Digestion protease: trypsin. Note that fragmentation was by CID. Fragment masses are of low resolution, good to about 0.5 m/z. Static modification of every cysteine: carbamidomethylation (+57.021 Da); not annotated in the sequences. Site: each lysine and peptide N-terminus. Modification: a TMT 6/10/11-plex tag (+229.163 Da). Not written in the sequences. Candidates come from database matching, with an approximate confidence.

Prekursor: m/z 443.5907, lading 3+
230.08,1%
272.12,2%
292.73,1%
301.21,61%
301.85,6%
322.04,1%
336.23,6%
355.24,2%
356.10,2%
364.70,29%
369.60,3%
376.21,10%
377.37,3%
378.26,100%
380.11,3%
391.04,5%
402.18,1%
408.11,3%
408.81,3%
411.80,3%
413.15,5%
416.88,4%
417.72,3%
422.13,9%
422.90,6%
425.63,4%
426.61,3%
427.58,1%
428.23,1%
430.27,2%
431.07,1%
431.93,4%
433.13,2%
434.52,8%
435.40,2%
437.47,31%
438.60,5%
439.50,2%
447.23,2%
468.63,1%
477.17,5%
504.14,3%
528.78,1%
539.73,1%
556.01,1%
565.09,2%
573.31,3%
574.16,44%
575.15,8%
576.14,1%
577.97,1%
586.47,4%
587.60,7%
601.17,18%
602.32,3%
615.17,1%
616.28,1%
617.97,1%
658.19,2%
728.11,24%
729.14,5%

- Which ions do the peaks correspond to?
  378.26: y5(2+)
301.21: y3(2+)
574.16: b3
437.47: precursor-H2O(3+)
364.70: b5(2+)
728.11: b5
601.17: y3
376.21: y1
575.15: b3 M+1
729.14: b5 M+1
602.32: y3 M+1
377.37: y1 M+1
504.14: y2
658.19: y4

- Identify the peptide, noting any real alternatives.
  ESQPGPQK (almost certain)

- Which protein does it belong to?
  Protein ecdysoneless homolog (Ecd, Q9CS74), residues 435 to 442.

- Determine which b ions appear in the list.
  b3 and b5.

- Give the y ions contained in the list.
  y1, y2, y3, y4 and y5.

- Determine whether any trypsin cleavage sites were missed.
  The peptide contains none.